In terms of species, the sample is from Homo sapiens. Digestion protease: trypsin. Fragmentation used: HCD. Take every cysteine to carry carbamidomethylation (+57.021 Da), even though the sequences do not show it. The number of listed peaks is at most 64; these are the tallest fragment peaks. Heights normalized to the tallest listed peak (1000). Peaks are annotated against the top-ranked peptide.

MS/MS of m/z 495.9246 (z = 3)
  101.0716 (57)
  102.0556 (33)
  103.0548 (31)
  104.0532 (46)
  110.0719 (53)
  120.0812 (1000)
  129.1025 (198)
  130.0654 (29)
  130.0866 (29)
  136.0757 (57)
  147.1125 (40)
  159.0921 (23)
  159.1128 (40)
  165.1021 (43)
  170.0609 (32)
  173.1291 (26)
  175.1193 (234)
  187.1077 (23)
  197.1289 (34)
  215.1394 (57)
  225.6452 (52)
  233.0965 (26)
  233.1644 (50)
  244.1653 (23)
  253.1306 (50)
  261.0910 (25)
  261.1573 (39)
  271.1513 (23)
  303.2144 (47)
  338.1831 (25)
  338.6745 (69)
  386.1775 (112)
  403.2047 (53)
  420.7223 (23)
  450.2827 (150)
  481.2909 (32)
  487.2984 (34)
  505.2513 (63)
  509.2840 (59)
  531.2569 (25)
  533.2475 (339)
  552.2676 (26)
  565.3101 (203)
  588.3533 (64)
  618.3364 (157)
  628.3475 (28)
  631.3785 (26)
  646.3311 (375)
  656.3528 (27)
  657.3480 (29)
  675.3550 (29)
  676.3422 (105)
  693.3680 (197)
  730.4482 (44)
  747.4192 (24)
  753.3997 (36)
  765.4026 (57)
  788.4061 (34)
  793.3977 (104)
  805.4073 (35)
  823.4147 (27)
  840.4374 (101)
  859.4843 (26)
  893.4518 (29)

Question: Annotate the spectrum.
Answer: 101.0716: immonium Q, 120.0812: immonium F, 175.1193: y1, 225.6452: y3 2+, 271.1513: b2, 303.2144: y2, 338.1831: y5-H2O 2+, 338.6745: y5-NH3 2+, 386.1775: b3, 420.7223: y6 2+, 450.2827: y3, 505.2513: a4, 533.2475: b4, 565.3101: y4, 618.3364: a5, 646.3311: b5, 675.3550: y5-H2O, 676.3422: y5-NH3, 693.3680: y5, 765.4026: a6, 793.3977: b6, 823.4147: y6-NH3, 840.4374: y6

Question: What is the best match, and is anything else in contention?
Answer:
- NRDFLFQDFKR (prob. 0.99)

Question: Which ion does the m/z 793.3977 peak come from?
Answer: Peak m/z 793.3977 -> b6: the first 6 residues (NRDFLF), charge 1+.

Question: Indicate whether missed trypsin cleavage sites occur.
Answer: The sequence shows 2: after R2 and K10.

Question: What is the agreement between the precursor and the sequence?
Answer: The calculated value is m/z 495.9248, and the resulting error is -0.3 ppm.